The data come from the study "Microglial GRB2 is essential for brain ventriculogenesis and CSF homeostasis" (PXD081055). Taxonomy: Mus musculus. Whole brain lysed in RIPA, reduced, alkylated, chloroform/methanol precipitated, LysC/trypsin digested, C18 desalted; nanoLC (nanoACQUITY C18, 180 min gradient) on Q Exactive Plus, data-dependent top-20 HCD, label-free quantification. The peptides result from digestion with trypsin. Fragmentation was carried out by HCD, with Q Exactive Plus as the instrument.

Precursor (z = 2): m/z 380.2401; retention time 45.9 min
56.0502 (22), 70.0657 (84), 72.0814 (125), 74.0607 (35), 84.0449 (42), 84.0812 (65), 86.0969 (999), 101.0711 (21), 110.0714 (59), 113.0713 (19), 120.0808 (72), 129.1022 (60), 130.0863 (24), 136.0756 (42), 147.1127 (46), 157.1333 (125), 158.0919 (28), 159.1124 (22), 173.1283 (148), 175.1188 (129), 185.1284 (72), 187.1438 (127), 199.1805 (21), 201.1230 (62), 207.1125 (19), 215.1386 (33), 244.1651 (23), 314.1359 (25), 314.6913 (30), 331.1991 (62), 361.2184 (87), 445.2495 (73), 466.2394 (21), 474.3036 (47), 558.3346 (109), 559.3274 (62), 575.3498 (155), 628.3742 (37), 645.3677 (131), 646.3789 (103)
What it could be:
1. LATLSVR 99%
Mods: none
Calculated monoisotopic mass: 758.4650 Da
Precursor error: +0.8 ppm
Share of listed intensity explained: 65%
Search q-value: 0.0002
From protein: Elongation factor-like GTPase 1 (Efl1, Q8C0D5)
Location: 748-754
Neutral mass: 758.466 Da
Order taken from the database: L1-A2, S5-V6
Identified fragments: immonium L/I at 86.0969, y5 at 575.3498, int LS-CO at 173.1283, y1 at 175.1188, int TL-CO at 187.1438, immonium V at 72.0814, a2 at 157.1333, y3 at 361.2184, b2 at 185.1284, int LS at 201.1230, y4 at 474.3036, y6-H2O at 628.3742, immonium T at 74.0607, int TL at 215.1386, y6-H2O^2 at 314.6913, y1-NH3 at 158.0919